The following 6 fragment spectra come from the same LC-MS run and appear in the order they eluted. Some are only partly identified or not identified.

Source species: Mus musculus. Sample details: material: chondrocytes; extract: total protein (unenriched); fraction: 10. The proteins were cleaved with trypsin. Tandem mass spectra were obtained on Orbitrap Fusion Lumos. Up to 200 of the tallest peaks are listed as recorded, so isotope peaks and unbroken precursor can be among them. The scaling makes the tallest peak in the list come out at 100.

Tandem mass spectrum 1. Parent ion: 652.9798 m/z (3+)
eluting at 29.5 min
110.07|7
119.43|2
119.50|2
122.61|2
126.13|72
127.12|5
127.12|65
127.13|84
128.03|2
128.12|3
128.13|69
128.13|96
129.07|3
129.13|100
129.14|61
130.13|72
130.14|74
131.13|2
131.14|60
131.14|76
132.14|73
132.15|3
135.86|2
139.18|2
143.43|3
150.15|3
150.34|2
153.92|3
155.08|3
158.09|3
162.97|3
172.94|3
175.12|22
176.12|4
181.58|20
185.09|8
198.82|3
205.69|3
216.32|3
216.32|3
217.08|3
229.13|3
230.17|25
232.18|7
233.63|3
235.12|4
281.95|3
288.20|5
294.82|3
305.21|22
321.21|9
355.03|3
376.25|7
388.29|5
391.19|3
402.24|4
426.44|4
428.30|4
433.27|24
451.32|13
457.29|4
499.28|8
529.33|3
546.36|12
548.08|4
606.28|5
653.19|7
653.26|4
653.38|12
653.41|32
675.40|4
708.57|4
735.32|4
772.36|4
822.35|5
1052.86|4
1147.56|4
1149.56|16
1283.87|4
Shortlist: {"(+304.21)-QLENGGGSSSESQTDR selected as M+1": "99%"}
PTMs: a TMTpro tag on the N-terminus | Calculated monoisotopic mass: 1954.9153 Da
Peak assignments: y1 = 175.12; y3 = 391.19; y5 = 606.28; y6 = 735.32; y7 = 822.35; b1 = 433.27; b2 = 546.36; b3 = 675.40; y1-NH3 = 158.09; b2-NH3 = 529.33; tag ion = 305.21; reporter = 126.13; reporter = 127.12; reporter = 127.12; reporter = 127.13; reporter = 128.12; reporter = 128.13; reporter = 128.13; reporter = 129.13; reporter = 129.14; reporter = 130.13; reporter = 130.14; reporter = 131.13; reporter = 131.14; reporter = 131.14; reporter = 132.14; reporter = 132.15; y1 isotope = 176.12

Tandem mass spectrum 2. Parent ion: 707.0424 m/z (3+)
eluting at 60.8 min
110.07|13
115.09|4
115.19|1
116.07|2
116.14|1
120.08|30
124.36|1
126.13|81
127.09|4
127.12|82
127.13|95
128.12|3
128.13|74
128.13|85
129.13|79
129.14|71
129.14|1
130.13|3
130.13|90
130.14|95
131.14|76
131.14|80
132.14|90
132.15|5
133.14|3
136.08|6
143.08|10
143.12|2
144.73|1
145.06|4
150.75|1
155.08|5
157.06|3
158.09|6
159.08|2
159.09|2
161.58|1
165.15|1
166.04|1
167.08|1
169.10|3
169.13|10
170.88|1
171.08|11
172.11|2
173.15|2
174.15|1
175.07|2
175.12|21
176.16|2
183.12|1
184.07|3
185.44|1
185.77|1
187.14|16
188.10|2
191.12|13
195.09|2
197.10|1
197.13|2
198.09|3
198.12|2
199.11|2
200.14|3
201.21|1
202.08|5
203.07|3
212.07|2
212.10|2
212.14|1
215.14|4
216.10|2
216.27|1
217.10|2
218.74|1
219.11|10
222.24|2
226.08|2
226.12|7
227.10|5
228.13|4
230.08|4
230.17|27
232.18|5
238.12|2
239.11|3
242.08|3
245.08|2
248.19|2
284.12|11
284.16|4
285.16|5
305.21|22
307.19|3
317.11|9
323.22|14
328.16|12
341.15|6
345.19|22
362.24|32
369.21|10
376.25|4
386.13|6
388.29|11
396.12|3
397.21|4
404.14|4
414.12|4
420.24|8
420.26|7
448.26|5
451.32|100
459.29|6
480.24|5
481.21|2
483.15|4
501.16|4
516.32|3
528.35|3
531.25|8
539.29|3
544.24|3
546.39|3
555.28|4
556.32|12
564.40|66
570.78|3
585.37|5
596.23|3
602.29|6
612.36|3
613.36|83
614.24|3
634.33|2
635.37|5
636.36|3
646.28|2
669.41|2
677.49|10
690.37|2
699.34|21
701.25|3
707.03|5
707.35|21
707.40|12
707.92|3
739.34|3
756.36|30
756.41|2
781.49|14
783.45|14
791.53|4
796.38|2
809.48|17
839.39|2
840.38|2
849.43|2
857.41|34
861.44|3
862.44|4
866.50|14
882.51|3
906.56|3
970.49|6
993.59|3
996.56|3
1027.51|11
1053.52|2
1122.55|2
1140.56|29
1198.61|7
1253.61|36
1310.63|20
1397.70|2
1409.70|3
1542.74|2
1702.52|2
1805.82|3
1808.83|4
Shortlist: {"(+304.21)-GPPGPVGP(+15.99)P(+15.99)GLTGPAGEP(+15.99)GR": "75%"}
Peak assignments: y1 = 175.12; y3 = 345.19; y5 = 531.25; y6 = 602.29; y7 = 699.34; y8 = 756.36; y9 = 857.41; y10 = 970.49; y11 = 1027.51; y12 = 1140.56; y12²⁺ = 570.78; y13 = 1253.61; y14 = 1310.63; y15 = 1409.70; b1 = 362.24; b2 = 459.29; b4 = 613.36; b6 = 809.48; b7 = 866.50; y1-NH3 = 158.09; y3-NH3 = 328.16; y8-NH3 = 739.34; y9-H2O = 839.39; y9-NH3 = 840.38; y12-H2O = 1122.55; a3 = 528.35; a4 = 585.37; a6 = 781.49; internal-GPA = 226.12; internal-GP(+15.99)P(+15.99) = 284.12; internal-P(+15.99)GL = 284.16; internal-GP(+15.99)P(+15.99)G = 341.15; internal-LTGP = 369.21; internal-P(+15.99)P(+15.99)GL = 397.21; internal-PPGPV = 448.26; internal-PVGP(+15.99)P(+15.99) = 480.24; internal-P(+15.99)P(+15.99)GLTG = 555.28; tag ion = 305.21; reporter = 126.13; reporter = 127.12; reporter = 127.13; reporter = 128.12; reporter = 128.13; reporter = 128.13; reporter = 129.13; reporter = 129.14; reporter = 129.14; reporter = 130.13; reporter = 130.13; reporter = 130.14; reporter = 131.14; reporter = 131.14; reporter = 132.14; reporter = 132.15; reporter = 133.14

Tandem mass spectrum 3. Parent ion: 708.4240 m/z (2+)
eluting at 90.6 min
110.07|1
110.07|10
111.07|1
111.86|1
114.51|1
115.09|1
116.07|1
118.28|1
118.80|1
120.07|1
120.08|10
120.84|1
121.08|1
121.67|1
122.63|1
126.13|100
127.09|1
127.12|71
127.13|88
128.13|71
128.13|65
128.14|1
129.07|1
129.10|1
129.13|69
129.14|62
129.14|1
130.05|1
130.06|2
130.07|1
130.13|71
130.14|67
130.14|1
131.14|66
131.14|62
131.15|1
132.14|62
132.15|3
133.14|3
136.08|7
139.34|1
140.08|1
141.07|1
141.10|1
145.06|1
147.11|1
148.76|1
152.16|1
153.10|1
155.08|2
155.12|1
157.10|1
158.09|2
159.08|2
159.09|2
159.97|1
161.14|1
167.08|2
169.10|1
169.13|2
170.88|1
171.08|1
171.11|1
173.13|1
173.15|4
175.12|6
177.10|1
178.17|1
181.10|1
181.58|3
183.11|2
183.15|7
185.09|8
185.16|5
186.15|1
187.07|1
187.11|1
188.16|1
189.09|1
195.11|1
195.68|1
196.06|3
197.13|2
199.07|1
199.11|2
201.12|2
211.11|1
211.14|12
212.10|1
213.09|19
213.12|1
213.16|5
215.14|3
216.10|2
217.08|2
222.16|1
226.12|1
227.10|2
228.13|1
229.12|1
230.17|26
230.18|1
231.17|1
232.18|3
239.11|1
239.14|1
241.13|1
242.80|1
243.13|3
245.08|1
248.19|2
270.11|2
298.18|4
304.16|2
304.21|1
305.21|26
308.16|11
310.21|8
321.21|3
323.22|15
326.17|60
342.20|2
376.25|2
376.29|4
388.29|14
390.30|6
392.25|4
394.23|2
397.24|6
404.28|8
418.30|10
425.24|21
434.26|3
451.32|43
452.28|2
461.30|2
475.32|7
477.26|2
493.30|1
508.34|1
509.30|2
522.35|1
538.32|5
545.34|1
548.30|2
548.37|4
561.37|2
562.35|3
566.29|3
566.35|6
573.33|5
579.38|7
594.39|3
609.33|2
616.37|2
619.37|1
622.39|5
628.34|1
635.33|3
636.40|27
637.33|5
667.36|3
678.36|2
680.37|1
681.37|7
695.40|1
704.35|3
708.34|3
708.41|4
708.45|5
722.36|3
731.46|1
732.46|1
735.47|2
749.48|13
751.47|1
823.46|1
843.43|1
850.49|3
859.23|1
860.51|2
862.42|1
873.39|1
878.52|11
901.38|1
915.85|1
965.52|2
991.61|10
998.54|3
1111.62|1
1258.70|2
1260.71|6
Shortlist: {"DPLVIELGQK(+304.21)": "99%"}
PTMs: a TMTpro tag on K10 | Calculated monoisotopic mass: 1414.8356 Da | Mass error: -1.5 ppm
Peak assignments: y1 = 451.32; y2 = 579.38; y3 = 636.40; y4 = 749.48; y5 = 878.52; y6 = 991.61; b2 = 213.09; b3 = 326.17; b4 = 425.24; b5 = 538.32; b6 = 667.36; b9 = 965.52; y2-H2O = 561.37; y2-NH3 = 562.35; y3-NH3 = 619.37; y4-NH3 = 732.46; y5-H2O = 860.51; b3-H2O = 308.16; a2 = 185.09; a3 = 298.18; a4 = 397.24; internal-LG = 171.11; internal-PL-CO = 183.15; internal-LV-CO = 185.16; internal-PL = 211.14; internal-LV = 213.16; internal-IE-CO = 215.14; internal-IE = 243.13; internal-PLV = 310.21; internal-VIE = 342.20; tag ion = 305.21; reporter = 126.13; reporter = 127.12; reporter = 127.13; reporter = 128.13; reporter = 128.13; reporter = 128.14; reporter = 129.13; reporter = 129.14; reporter = 129.14; reporter = 130.13; reporter = 130.14; reporter = 130.14; reporter = 131.14; reporter = 131.14; reporter = 131.15; reporter = 132.14; reporter = 132.15; reporter = 133.14

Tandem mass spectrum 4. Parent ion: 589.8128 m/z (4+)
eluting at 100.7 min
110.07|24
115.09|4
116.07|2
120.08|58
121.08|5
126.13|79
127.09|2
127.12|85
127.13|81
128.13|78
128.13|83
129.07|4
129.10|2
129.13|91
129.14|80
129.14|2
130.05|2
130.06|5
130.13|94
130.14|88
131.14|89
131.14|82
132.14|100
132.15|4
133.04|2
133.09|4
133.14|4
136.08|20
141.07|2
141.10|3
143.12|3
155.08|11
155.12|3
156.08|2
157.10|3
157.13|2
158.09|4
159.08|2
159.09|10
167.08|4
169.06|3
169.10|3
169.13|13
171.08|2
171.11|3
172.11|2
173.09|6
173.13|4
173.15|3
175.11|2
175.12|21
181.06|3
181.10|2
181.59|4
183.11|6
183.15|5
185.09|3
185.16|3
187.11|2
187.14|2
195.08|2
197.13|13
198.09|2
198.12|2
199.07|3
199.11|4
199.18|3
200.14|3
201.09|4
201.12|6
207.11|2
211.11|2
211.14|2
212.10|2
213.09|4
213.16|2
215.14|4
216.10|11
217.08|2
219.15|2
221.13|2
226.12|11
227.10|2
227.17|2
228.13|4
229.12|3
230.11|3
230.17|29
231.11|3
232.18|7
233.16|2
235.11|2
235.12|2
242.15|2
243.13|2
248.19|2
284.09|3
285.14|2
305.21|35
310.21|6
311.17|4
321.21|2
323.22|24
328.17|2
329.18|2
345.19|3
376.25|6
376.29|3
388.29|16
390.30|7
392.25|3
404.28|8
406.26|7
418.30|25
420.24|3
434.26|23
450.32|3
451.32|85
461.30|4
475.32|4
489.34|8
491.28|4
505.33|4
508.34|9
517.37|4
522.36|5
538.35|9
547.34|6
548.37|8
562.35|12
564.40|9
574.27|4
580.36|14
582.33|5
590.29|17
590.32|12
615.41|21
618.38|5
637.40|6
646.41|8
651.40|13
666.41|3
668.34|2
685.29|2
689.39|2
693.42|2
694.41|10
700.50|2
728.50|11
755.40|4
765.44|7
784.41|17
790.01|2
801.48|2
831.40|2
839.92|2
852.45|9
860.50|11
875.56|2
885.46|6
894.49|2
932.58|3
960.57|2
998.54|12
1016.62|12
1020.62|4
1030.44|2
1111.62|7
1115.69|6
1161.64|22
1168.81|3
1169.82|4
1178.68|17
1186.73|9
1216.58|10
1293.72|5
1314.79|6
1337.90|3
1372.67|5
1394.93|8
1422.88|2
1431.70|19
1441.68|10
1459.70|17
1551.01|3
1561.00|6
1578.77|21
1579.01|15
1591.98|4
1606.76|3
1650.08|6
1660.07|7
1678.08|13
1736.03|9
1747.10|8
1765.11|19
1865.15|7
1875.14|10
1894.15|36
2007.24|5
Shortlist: {"(+304.21)-EFLAEGQDVGSFVAEK(+304.21) with a sodium ion in place of a proton (+21.982 Da); the site is not settled": "90%"}
Peak assignments: y1 = 451.32; y2 = 580.36; y3 = 651.40; b1 = 434.26; b3 = 694.41; b4 = 765.44; b8 = 1216.58; b10 = 1372.67; b11 = 1459.70; b12 = 1606.76; y2-H2O = 562.35; b11-H2O = 1441.68; a1 = 406.26; a3 = 666.41; a11 = 1431.70; a12 = 1578.77; imm F = 120.08; tag ion = 305.21; reporter = 126.13; reporter = 127.12; reporter = 127.13; reporter = 128.13; reporter = 128.13; reporter = 129.13; reporter = 129.14; reporter = 129.14; reporter = 130.13; reporter = 130.14; reporter = 131.14; reporter = 131.14; reporter = 132.14; reporter = 132.15; reporter = 133.14; imm F isotope = 121.08

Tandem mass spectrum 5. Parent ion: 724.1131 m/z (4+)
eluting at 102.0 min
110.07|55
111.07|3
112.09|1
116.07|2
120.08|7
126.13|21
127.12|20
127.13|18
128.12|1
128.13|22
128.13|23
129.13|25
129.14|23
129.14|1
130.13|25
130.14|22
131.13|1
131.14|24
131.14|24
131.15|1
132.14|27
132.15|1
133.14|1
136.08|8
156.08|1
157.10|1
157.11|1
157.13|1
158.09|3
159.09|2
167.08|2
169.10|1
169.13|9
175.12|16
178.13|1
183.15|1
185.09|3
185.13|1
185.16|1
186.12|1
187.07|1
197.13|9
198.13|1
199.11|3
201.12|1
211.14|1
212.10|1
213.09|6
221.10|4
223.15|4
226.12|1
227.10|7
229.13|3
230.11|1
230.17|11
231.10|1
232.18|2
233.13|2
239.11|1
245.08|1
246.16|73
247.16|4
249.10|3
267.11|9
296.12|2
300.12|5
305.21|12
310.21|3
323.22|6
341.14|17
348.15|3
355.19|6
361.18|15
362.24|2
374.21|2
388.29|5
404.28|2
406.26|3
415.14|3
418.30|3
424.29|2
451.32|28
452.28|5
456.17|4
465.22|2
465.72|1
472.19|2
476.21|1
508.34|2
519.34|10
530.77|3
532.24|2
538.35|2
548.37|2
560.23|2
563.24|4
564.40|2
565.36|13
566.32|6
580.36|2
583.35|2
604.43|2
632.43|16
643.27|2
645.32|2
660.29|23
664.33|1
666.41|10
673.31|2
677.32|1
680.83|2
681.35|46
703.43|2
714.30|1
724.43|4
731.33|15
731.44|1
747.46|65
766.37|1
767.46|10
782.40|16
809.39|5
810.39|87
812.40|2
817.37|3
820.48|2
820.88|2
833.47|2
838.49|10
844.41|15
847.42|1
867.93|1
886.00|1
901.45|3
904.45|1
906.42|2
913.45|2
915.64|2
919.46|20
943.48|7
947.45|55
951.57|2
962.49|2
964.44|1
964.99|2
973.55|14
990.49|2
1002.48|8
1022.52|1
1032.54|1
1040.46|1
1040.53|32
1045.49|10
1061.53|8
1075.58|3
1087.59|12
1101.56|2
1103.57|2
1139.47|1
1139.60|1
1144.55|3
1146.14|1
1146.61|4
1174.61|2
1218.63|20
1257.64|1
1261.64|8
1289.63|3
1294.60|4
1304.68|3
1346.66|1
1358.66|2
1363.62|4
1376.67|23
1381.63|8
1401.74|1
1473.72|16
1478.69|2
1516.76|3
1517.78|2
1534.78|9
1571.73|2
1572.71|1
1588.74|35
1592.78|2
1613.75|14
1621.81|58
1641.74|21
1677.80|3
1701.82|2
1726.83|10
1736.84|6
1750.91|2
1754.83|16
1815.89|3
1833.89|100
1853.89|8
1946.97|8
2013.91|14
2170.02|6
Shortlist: {"(+304.21)-FNDEHIPDSPYLVPVIAPSDDAR, carrying a sodium ion in place of a proton (+21.982 Da) at an undetermined site": "90%"}
Peak assignments: y1 = 175.12; y2 = 246.16; y3 = 361.18; y4 = 476.21; y5 = 563.24; y6 = 660.29; y7 = 731.33; y8 = 844.41; y9 = 943.48; y10 = 1040.53; y11 = 1139.60; y16 = 1736.84; y17 = 1833.89; y18 = 1946.97; b1 = 452.28; b2 = 566.32; b3 = 681.35; b4 = 810.39; b5 = 947.45; b6²⁺ = 530.77; b8 = 1294.60; b9 = 1381.63; b10 = 1478.69; b11 = 1641.74; b12 = 1754.83; b13 = 1853.89; y1-H2O = 157.11; y1-NH3 = 158.09; y2-NH3 = 229.13; y6-NH3 = 643.27; y7-NH3 = 714.30; y10-H2O = 1022.52; y17-H2O = 1815.89; y18-H2O²⁺ = 964.99; b3-NH3 = 664.33; b5-H2O²⁺ = 465.22; b5-NH3²⁺ = 465.72; b9-H2O = 1363.62; a1 = 424.29; a4 = 782.40; a5 = 919.46; a11 = 1613.75; a12 = 1726.83; internal-SP-CO = 157.10; internal-IA-CO = 157.13; internal-SP-H2O = 167.08; internal-AP = 169.10; internal-VP-CO = 169.13; internal-IP-CO = 183.15; internal-SP = 185.09; internal-IA = 185.13; internal-DA = 187.07; internal-VP = 197.13; internal-IP = 211.14; internal-EH-CO = 239.11; internal-DE = 245.08; internal-EH-H2O = 249.10; internal-EH = 267.11; internal-PSD = 300.12; internal-LVP = 310.21; internal-IPD(+21.98) = 348.15; internal-PYL = 374.21; internal-PSDD = 415.14; imm H = 110.07; imm R-NH3 = 112.09; imm F = 120.08; imm Y = 136.08; tag ion = 305.21; reporter = 126.13; reporter = 127.12; reporter = 127.13; reporter = 128.12; reporter = 128.13; reporter = 128.13; reporter = 129.13; reporter = 129.14; reporter = 129.14; reporter = 130.13; reporter = 130.14; reporter = 131.13; reporter = 131.14; reporter = 131.14; reporter = 131.15; reporter = 132.14; reporter = 132.15; reporter = 133.14; imm H isotope = 111.07; internal-VP isotope = 198.13; y2 isotope = 247.16

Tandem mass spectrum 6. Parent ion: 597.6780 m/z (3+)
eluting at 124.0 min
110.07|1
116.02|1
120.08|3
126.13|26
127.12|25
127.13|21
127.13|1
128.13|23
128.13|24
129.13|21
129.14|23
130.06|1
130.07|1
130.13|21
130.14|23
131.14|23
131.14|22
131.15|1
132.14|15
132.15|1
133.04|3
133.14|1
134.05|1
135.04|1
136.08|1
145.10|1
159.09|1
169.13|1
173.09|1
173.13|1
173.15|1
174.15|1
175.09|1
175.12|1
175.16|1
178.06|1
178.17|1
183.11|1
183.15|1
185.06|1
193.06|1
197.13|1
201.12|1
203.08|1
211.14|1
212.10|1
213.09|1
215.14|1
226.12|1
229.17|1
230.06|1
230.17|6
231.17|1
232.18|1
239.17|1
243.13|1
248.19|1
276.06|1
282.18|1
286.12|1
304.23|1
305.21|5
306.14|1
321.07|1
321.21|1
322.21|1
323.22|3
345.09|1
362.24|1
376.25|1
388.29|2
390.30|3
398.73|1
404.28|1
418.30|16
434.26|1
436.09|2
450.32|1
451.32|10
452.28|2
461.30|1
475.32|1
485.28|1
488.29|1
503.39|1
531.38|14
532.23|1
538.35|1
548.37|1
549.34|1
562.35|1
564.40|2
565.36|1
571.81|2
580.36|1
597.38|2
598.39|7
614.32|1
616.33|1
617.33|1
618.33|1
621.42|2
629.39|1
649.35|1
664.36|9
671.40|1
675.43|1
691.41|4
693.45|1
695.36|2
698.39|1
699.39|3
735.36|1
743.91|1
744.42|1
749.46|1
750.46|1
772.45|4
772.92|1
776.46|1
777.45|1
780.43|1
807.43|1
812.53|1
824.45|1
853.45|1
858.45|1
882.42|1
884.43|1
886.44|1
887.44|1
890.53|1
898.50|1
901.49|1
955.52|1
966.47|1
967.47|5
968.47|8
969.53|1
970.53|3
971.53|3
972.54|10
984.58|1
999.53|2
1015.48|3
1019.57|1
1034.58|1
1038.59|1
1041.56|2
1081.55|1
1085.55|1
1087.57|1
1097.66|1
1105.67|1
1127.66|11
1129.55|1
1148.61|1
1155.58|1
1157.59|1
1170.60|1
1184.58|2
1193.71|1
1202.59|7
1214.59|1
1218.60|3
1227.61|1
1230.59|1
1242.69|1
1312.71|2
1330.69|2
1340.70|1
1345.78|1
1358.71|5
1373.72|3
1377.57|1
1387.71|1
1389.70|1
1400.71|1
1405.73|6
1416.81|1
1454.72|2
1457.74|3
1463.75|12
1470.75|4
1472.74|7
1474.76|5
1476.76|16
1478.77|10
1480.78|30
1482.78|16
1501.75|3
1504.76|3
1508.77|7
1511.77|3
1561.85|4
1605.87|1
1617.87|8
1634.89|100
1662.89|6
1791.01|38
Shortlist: {"(+304.21)-LMDLLEEGLK(+304.21) plus a sodium ion in place of a proton (+21.982 Da), site not determined": "40%"}
Peak assignments: y1 = 451.32; y2 = 564.40; y3 = 621.42; y4 = 772.45; y5 = 901.49; y7 = 1127.66; y8 = 1242.69; y9 = 1373.72; b1 = 418.30; b2 = 549.34; b3 = 664.36; b4 = 777.45; b5 = 890.53; b6 = 1019.57; b7 = 1170.60; b8 = 1227.61; b9 = 1340.70; a1 = 390.30; a4 = 749.46; a9 = 1312.71; parent = 1791.01; tag ion = 305.21; reporter = 126.13; reporter = 127.12; reporter = 127.13; reporter = 127.13; reporter = 128.13; reporter = 128.13; reporter = 129.13; reporter = 129.14; reporter = 130.13; reporter = 130.14; reporter = 131.14; reporter = 131.14; reporter = 131.15; reporter = 132.14; reporter = 132.15; reporter = 133.14